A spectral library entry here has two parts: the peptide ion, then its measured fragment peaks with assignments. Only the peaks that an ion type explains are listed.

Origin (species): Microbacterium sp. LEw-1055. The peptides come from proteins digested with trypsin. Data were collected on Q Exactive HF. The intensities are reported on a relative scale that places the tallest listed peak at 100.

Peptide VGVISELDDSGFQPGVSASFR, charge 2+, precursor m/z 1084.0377
157.097 9 b2
175.119 9 y1
256.166 48 b3
330.166 11 internal ISE
409.218 11 y3
567.288 36 y5
820.432 100 y8
948.483 12 y9
1152.582 11 y11
1239.603 28 y12
1354.642 25 y13
1469.667 12 y14
1470.665 13 y14+i
1582.734 9 y15
Confidence: high

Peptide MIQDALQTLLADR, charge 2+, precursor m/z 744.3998
104.053 26 immonium M
175.119 54 y1
217.137 100 a2
244.093 28 internal QD
245.130 10 b2
361.182 10 y3
688.400 30 y6
816.458 33 y7
929.540 14 y8
1115.609 35 y10
1243.659 9 y11
Confidence: high